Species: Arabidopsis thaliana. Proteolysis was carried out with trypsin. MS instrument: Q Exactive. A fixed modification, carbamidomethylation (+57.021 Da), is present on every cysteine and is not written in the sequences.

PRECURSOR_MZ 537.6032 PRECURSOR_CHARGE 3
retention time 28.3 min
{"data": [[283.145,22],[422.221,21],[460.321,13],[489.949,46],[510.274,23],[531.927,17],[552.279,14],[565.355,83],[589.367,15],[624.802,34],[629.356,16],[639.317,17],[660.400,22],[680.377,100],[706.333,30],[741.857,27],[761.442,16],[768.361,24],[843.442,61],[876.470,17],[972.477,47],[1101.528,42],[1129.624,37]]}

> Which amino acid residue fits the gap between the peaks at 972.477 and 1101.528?
gap=129.051; residue=glutamate (E); residue mass=129.043

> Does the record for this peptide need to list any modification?
The answer is no.

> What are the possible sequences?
{"KAYFEEYDYRVK": "99%"}

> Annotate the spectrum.
| m/z | ion |
|---|---|
| 680.377 | y5 |
| 843.442 | y6 |
| 972.477 | y7 |
| 1101.528 | y8 |
| 624.802 | y9(2+) |
| 706.333 | y10(2+) |
| 741.857 | y11(2+) |
| 768.361 | b6 |
| 510.274 | b4 |
| 422.221 | y6(2+) |
| 639.317 | b5 |
| 531.927 | prec-NH3(3+) |

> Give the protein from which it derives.
Translocase of chloroplast 159, chloroplastic (TOC159, O81283), residues 1168 to 1179; the same sequence is also encoded elsewhere (other genes: 4).